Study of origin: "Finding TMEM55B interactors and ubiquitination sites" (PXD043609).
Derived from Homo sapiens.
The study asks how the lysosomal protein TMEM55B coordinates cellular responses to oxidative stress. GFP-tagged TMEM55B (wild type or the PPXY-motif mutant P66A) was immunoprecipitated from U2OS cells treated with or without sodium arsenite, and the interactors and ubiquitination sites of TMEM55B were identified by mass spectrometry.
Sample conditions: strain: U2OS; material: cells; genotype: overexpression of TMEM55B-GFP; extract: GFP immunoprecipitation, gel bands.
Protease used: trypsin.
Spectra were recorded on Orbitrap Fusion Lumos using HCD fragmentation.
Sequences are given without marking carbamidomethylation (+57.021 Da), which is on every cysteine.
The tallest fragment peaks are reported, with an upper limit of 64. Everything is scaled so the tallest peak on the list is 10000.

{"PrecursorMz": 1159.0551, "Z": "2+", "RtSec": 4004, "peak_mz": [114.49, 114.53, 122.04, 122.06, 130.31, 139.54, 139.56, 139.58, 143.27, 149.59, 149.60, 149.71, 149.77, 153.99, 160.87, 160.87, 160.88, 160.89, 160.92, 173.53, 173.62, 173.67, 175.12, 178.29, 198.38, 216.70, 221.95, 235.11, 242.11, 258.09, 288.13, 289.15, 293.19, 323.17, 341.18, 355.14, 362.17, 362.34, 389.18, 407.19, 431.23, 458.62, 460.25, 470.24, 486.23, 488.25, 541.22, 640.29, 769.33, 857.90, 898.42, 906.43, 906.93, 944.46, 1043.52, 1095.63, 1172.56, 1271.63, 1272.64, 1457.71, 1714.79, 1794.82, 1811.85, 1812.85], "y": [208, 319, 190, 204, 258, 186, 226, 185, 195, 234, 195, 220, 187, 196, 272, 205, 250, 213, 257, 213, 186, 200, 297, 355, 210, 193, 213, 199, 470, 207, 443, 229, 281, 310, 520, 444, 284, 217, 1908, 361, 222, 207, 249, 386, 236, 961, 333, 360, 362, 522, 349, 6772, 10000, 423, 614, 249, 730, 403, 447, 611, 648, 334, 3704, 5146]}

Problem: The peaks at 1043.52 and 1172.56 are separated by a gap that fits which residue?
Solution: A gap of 129.04 fits glutamate (E), residue mass 129.04.

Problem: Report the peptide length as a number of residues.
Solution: 19 amino acid residues.

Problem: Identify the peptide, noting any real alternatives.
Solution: FSATVPPCWVEVQQEQQQR [99%]

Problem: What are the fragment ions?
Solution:
mz,ion
175.12,y1
235.11,b2
258.09,int PC
288.13,b3-H2O
355.14,int PPC
389.18,b4-H2O
407.19,b4
431.23,y3
488.25,b5-H2O
541.22,int PPCW
640.29,int PPCWV
769.33,int PPCWVE
857.90,y13^2
906.43,y14^2
906.93,y14^2 iso1
944.46,y7
1043.52,y8
1172.56,y9
1271.63,y10
1272.64,y10 iso1
1457.71,y11
1714.79,y13
1794.82,y14-NH3
1811.85,y14
1812.85,y14 iso1

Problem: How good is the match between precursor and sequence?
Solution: Expected m/z 1159.0551; deviation 0.0 ppm.